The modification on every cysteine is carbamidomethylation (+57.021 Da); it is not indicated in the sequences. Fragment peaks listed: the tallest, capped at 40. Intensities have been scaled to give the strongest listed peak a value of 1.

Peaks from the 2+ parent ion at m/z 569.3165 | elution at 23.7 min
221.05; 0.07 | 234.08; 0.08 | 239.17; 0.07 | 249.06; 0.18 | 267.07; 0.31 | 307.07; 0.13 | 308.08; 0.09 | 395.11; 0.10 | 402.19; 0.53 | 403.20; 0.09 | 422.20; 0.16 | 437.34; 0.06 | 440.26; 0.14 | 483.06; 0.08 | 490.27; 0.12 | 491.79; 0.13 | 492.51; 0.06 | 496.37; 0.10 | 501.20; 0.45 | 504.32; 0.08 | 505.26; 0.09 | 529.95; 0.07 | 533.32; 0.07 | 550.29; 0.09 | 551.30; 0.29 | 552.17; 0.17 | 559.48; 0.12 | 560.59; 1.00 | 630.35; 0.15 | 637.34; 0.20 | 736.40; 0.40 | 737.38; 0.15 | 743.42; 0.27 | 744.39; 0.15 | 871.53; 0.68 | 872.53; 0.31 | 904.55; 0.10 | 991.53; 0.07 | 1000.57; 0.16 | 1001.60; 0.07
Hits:
1) HEKLEVPASK [confident]
Formula: C50H84N14O16
Calculated mass: 1136.6190 Da
Intensity explained: 77%
Cleavages seen: 8 of 9
Protein match: Small ribosomal subunit protein uS8 (rpsH, A0A7V9ZA42)
Identified fragments:
560.59  precursor-H2O++
871.53  y8+
402.19  y4+
501.20  y5+
736.40  b6+
872.53  y8+ isotope
267.07  b2+
743.42  y7+
637.34  b5+
249.06  b2-H2O+
1000.57  y9+
744.39  y7+ isotope
737.38  b6+ isotope
630.35  y6+
491.79  y9-H2O++
490.27  b4-H2O+
395.11  b3+
496.37  b9++
904.55  b8+
403.20  y4+ isotope
234.08  y2+
1001.60  y9+ isotope
991.53  b9+
239.17  a2+

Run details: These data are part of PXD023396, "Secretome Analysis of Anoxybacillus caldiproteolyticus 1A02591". The sample under study is from Thermaerobacillus caldiproteolyticus. Sample details: strain: 1A02591; material: culture supernatant (secretome); medium: casein medium (0.3% casein, 0.2% yeast extract, artificial seawater, pH 7.5); time: 12 h growth at 55°C; extract: TCA/acetone precipitated proteins, trypsin digest; genome: JAEILW000000000. The enzyme used for digestion was trypsin. Spectra were acquired by CID fragmentation; the instrument was LTQ Orbitrap Elite. Fragment m/z values are accurate only to about 0.5.